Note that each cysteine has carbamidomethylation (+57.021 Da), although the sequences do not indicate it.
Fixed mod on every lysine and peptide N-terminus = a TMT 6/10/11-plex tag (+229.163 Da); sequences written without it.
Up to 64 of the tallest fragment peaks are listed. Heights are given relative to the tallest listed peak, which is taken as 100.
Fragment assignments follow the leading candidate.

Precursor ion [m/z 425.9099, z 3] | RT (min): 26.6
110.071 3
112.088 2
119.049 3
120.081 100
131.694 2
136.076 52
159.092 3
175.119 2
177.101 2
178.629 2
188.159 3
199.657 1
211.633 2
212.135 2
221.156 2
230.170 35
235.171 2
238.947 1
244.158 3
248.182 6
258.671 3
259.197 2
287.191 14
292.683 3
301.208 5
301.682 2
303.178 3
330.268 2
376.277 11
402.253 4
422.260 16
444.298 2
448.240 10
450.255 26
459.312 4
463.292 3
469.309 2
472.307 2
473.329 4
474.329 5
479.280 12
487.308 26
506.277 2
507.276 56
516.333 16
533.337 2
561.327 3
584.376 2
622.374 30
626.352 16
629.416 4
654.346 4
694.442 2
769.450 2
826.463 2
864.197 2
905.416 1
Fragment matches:
376.277	y1 +K
459.312	y2 +T(-18.01)
622.374	y3 +Y
769.450	y4 +F
826.463	y5 +G
287.191	b1 +G
450.255	b2 +Y
507.276	b3 +G
654.346	b4 +F
221.156	y2-H2O++
303.178	y3-NH3++
259.197	a1
422.260	a2
479.280	a3
626.352	a4
120.081	imm. F
136.076	imm. Y
230.170	whole tag
Assignment: GYGFYT(-18.01)K 0.90
Modifications: dehydration on T6 | Monoisotopic mass: 1274.7065 Da | Precursor error: +1.1 ppm | Intensity explained: 73% | Cleavages seen: 6 of 6 | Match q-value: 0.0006 | Taxon: Homo sapiens | Neutral mass: 1274.708 Da | Order not fixed by the main ion series: none

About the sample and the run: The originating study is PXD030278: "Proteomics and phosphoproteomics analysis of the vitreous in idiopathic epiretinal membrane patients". Species: Homo sapiens. The sample: material: vitreous humor. The sample was digested using trypsin. The spectra come from Orbitrap Exploris 480, and fragmentation was by HCD.